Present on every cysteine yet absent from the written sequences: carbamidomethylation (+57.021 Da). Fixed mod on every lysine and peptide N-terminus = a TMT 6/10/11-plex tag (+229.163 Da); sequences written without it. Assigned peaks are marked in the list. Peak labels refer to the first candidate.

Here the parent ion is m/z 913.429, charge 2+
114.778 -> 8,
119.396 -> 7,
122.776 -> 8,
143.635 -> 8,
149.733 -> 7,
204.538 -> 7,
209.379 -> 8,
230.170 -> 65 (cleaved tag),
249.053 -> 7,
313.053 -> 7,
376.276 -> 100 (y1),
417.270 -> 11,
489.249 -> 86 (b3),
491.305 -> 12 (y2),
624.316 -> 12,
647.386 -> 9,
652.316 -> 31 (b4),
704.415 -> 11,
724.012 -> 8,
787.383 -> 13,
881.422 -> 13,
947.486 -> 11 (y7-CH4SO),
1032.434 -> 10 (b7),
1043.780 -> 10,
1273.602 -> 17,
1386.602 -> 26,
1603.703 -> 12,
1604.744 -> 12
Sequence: GSDYYGCM(+15.99)GVDK, confident
PTMs: oxidation on M8 | Molecular formula: C72[13C]8H122N16[15N]2O26S2 | Matched intensity: 59% | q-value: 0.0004 | From protein: Serine/threonine-protein kinase Nek9 (NEK9, Q8TD19) | Observed mass: 1824.843 Da | Cleavage: one end was not made by the enzyme

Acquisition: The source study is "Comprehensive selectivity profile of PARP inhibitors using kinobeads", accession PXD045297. Biological source: Homo sapiens. Experimental condition: material: lysate mix of HEK293, K-562, HepG2 cells and placenta; method: kinobeads pull-down, TMT labelled. Proteolytic enzyme: trypsin.